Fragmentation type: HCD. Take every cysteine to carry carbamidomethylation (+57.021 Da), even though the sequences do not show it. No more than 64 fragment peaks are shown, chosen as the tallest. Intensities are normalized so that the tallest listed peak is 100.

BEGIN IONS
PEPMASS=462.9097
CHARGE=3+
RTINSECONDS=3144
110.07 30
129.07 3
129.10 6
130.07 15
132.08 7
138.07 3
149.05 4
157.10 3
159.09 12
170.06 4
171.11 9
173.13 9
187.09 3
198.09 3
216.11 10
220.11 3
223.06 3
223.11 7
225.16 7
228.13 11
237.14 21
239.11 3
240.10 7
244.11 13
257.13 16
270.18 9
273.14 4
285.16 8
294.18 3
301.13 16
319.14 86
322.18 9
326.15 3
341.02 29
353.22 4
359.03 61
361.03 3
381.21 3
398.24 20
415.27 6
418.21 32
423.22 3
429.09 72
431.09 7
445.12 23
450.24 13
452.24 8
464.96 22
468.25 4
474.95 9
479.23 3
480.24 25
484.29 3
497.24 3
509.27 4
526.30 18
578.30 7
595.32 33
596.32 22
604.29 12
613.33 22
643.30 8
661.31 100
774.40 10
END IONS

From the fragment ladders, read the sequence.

The precursor ion at m/z 462.9097 carries charge 3+, so its neutral mass is 1385.707 Da.

y ladder, read from the C-terminal end, beginning with water plus a proton (19.018):
y2 319.14: +300.12 = a gap that could be H + Y, or N + W
y3 418.21: +99.07 = V
y4 604.29: +186.08 = W
y5 661.31: +57.02 = G
y6 774.40: +113.09 = L/I
Step from the last y ion to MH+: 612.31 = a gap of unknown composition

Start at 1.007 (a proton) and follow the b series from the N-terminus:
b2 171.11: +170.10 = a gap that could be A + V, or G + L/I
b3 270.18: +99.07 = V
b4 398.24: +128.06 = Q
b5 526.30: +128.06 = Q
b6 613.33: +87.03 = S

These steps get as far as [gap 170.10]VQQSLGWV[gap 300.12], leaving the gaps open. L is written for L/I.

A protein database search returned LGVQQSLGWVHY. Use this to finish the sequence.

- LG: calculated 170.106, observed 170.10
- HY: calculated 300.122, observed 300.12
Peptide mass: 1385.709 Da (calculated).

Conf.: 0.99
Fragment matches: Imm-H 110.07, int GV-CO 129.10, int GV 157.10, Imm-W 159.09, b2 171.11, int GW-CO 216.11, int VQ 228.13, int VH 237.14, int GW 244.11, int QQ 257.13, b3 270.18, int GVQ 285.16, y2-H2O 301.13, y2 319.14, b4-NH3 381.21, b4 398.24, y3 418.21, int WVH 423.22, int GWVH 480.24, b5-NH3 509.27, b5 526.30, b6-H2O 595.32, y4 604.29, b6 613.33, y5 661.31, y6 774.40